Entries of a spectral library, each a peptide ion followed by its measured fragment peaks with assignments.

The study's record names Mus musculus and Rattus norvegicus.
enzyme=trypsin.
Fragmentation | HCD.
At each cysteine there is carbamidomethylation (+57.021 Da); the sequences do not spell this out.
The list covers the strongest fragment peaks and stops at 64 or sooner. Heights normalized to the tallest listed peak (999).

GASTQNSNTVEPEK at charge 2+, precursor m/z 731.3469
[
'101.072': 133 "a(2)"
'129.066': 132 "b(2)"
'141.568': 68
'143.082': 129
'147.113': 180 "y(1)"
'161.385': 76
'165.669': 66
'167.590': 62
'171.078': 196
'212.429': 105
'216.098': 111 "b(3)"
'224.985': 76
'227.104': 97 "internal-EP"
'231.411': 96
'240.679': 70
'245.721': 66
'276.157': 138 "y(2)"
'299.135': 180 "b(4)-H2O"
'302.775': 204
'372.634': 89
'373.209': 999 "y(3)"
'387.905': 76
'484.242': 251 "y(4)-H2O"
'502.254': 246 "y(4)"
'517.870': 82
'601.315': 106 "y(5)"
'610.563': 179
'642.118': 139
'644.616': 101
'663.378': 136
'702.369': 84 "y(6)"
'703.364': 75
'717.008': 123
'816.402': 144 "y(7)"
'817.416': 93
'903.441': 194 "y(8)"
'1017.486': 308 "y(9)"
'1018.495': 316 "y(9) 13C"
]
Probability: 99%

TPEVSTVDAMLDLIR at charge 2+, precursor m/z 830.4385
[
'102.056': 240 "imm E"
'102.374': 35
'111.704': 32
'121.411': 34
'171.114': 351 "a(2)"
'175.119': 177 "y(1)"
'181.098': 83 "b(2)-H2O"
'183.114': 72 "internal-TV-H2O"
'199.109': 655 "b(2)"
'201.124': 113 "internal-TV"
'220.405': 30
'227.104': 570 "internal-PE"
'229.119': 52 "internal-EV"
'266.115': 56
'270.147': 52
'292.128': 40
'297.834': 33
'302.758': 83
'302.800': 168
'310.142': 188 "b(3)-H2O"
'325.002': 34
'326.173': 287 "internal-PEV"
'328.151': 999 "b(3)"
'380.146': 36
'383.199': 34
'393.168': 35
'399.227': 220 "a(4)"
'401.289': 282 "y(3)"
'409.210': 63 "b(4)-H2O"
'413.205': 70 "internal-PEVS"
'427.220': 306 "b(4)"
'460.758': 42
'461.684': 38
'478.232': 74
'496.240': 93 "b(5)-H2O"
'514.251': 75 "b(5)"
'516.318': 73 "y(4)"
'579.280': 58
'597.289': 80 "b(6)-H2O"
'629.401': 80 "y(5)"
'760.441': 127 "y(6)"
'771.406': 42 "y(14)-NH3 2+"
'780.416': 82
'946.506': 403 "y(8)"
'947.508': 428 "y(8) 13C"
'1045.579': 273 "y(9)"
'1146.616': 227 "y(10)"
'1147.626': 382
'1198.648': 76
'1216.648': 43
'1233.651': 501 "y(11)"
'1234.656': 973
'1332.736': 186 "y(12)"
'1333.727': 303
'1334.713': 159
'1444.733': 66 "y(13)-NH3"
'1461.762': 63 "y(13)"
'1462.771': 152
'1541.725': 46
]
Probability: 99%

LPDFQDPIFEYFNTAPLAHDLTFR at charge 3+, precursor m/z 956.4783
[
'101.072': 57 "imm Q"
'102.056': 74 "imm E"
'110.072': 112 "imm H"
'119.050': 55
'120.067': 45
'120.082': 619 "imm F"
'136.076': 637 "imm Y"
'175.120': 123 "y(1)"
'183.150': 166 "a(2)"
'198.088': 65 "internal-NT-H2O"
'211.146': 109 "b(2)"
'213.088': 155 "internal-PD"
'215.140': 47 "internal-LT"
'216.099': 62 "internal-NT"
'235.109': 50
'243.135': 71
'245.078': 46
'253.094': 54 "internal-HD"
'265.119': 59
'276.136': 66 "internal-FQ"
'277.120': 79 "internal-FE"
'302.777': 148
'326.173': 107 "b(3)"
'345.157': 75
'360.157': 86 "internal-PDF"
'386.216': 54
'391.162': 56 "internal-DFQ"
'445.246': 48 "a(4)"
'473.244': 48 "b(4)"
'487.258': 74 "internal-PIFE"
'488.214': 93 "internal-PDFQ"
'490.264': 51
'535.297': 253 "y(9) 2+"
'536.321': 192 "y(4)"
'570.812': 51 "y(10) 2+"
'601.304': 87 "b(5)"
'602.293': 50
'603.241': 212 "internal-PDFQD"
'651.352': 120 "y(5)"
'707.280': 49
'716.328': 205 "b(6)"
'785.418': 54
'788.410': 198 "y(6)"
'813.379': 47 "b(7)"
'859.445': 190 "y(7)"
'897.379': 48
'898.392': 61
'912.454': 60
'914.468': 64
'926.465': 167 "b(8)"
'971.485': 48 "y(16) 2+"
'972.522': 81 "y(8)"
'994.465': 49
'1068.033': 50 "y(18)-NH3 2+"
'1069.583': 999 "y(9)"
'1073.525': 70 "b(9)"
'1076.537': 50 "y(18) 2+"
'1077.065': 51
'1140.622': 166 "y(10)"
'1202.572': 135 "b(10)"
'1241.670': 79 "y(11)"
'1355.711': 86 "y(12)"
'1365.636': 68 "b(11)"
'1366.661': 48
]
Probability: 98%

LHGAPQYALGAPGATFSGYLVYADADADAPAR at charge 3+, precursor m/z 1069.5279
[
'102.276': 73
'110.072': 129 "imm H"
'120.082': 196 "imm F"
'126.056': 145
'134.074': 76
'136.076': 395 "imm Y"
'138.055': 687
'168.066': 408
'175.121': 167 "y(1)"
'186.078': 210
'204.087': 503
'226.120': 297 "internal-PQ"
'251.151': 105 "b(2)"
'283.141': 84 "internal-GAPG"
'288.121': 152
'302.762': 166
'302.803': 350
'308.174': 86 "b(3)"
'309.159': 242
'326.186': 103 "y(3)-NH3"
'327.168': 97 "internal-PGAT"
'343.211': 220 "y(3)"
'364.841': 78
'366.141': 204
'379.212': 114 "b(4)"
'389.185': 135 "internal-PQY"
'414.248': 664 "y(4)"
'476.263': 79 "b(5)"
'600.314': 361 "y(6)"
'663.337': 91
'706.436': 247
'715.345': 120 "y(7)"
'753.359': 175
'767.392': 87 "b(7)"
'786.379': 368 "y(8)"
'787.400': 110
'838.418': 153 "b(8)"
'839.411': 124
'840.411': 184 "b(18)-NH3 2+"
'895.432': 90
'901.403': 451 "y(9)"
'930.453': 101 "b(19) 2+"
'951.506': 365 "b(9)"
'972.443': 630 "y(10)"
'1008.527': 184 "b(10)"
'1043.511': 99
'1051.553': 138
'1079.570': 999 "b(11)"
'1081.586': 103
'1130.008': 115
'1135.504': 937 "y(11)"
'1234.584': 458 "y(12)"
'1235.572': 228
'1304.683': 112 "b(14)"
'1347.668': 213 "y(13)"
'1348.654': 126
'1612.892': 199
]
Probability: 99%

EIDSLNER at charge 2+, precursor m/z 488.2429
[
'102.056': 69 "a(1)"
'110.072': 44
'120.082': 218
'129.067': 193
'129.103': 165
'130.087': 89
'133.044': 33
'136.076': 56
'147.113': 91
'157.061': 26
'158.093': 37 "y(1)-NH3"
'170.118': 55
'173.129': 114 "internal-SL-CO"
'175.072': 127 "internal-DS-CO"
'175.120': 301 "y(1)"
'177.103': 26
'183.113': 42 "internal-SL-H2O"
'185.057': 36 "internal-DS-H2O"
'191.119': 28
'197.129': 763
'201.124': 76 "internal-SL"
'203.067': 93 "internal-DS"
'212.104': 73
'215.140': 671 "a(2)"
'225.124': 233 "b(2)-H2O"
'228.136': 28 "internal-LN"
'240.099': 53
'243.136': 47 "b(2)"
'255.147': 31
'260.198': 41
'270.147': 44
'272.173': 36
'276.067': 26
'276.136': 46
'298.142': 59
'302.780': 66
'304.161': 86 "y(2)"
'340.153': 83 "b(3)-H2O"
'341.147': 28
'343.209': 51
'358.172': 31 "y(6)-H2O 2+"
'401.179': 125 "y(3)-NH3"
'409.173': 71
'418.206': 481 "y(3)"
'427.185': 80 "b(4)-H2O"
'429.175': 40
'440.216': 28
'458.238': 42
'494.262': 32
'514.264': 28 "y(4)-NH3"
'531.291': 388 "y(4)"
'535.254': 37
'555.242': 60
'601.299': 27 "y(5)-NH3"
'618.322': 599 "y(5)"
'624.264': 33
'630.287': 131
'663.352': 40
'701.325': 114
'715.352': 107
'716.330': 66 "y(6)-NH3"
'733.350': 999 "y(6)"
'735.377': 45
'846.428': 35 "y(7)"
]
Probability: 99%